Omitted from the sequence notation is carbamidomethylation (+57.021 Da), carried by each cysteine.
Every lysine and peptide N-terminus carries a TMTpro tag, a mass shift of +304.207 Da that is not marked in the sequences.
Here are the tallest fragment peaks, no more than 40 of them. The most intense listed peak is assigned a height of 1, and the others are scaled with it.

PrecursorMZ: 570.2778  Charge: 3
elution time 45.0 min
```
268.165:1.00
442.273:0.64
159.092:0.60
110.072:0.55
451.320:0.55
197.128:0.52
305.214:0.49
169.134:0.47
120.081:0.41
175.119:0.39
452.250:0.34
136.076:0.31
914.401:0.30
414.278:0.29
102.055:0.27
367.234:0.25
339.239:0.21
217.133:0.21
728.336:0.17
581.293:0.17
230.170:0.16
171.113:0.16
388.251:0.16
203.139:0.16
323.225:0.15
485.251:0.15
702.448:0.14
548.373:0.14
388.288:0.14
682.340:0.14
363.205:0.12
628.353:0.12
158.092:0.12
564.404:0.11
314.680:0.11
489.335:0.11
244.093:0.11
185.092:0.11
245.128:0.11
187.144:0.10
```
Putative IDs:
* M[Oxidation]ETLGENEYFR | 99%
Modifications: oxidation on M1 | Formula: C68[13C]7H114N16[15N]2O25S | Calculated monoisotopic mass: 1707.8099 Da | Mass error: +1.0 ppm | Cleavages seen: 7 of 10 | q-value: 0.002 | Protein match: E3 ubiquitin-protein ligase CBL (CBL, P22681) | Protein positions: 106-116 | Organism: Homo sapiens | Order not shown by the fragments: G5-E6, N7-E8, Y9-F10
Annotated peaks:
305.214 cleaved tag
120.081 imm(F)
175.119 y1
452.250 b1
136.076 imm(Y)
914.401 y7
102.055 imm(E)
728.336 y5
581.293 b2
485.251 y3
682.340 b3
158.092 y1-NH3

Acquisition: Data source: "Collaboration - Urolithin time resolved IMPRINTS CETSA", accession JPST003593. Sample origin: Homo sapiens. Time-resolved IMPRINTS-CETSA was used to profile changes in protein thermal stability and abundance in HEK293 cells treated with urolithin. Cells from three biological replicates treated with DMSO or urolithin for 30 min, 2 h, 6 h and 12 h were heated and multiplexed with TMT16 labels, and each multiplex was fractionated before LC-MS. Recorded for this sample: strain: HEK293; material: cells; fraction: 2. Enzyme: trypsin. Mass spectrometer: Q Exactive. Fragmentation method: HCD.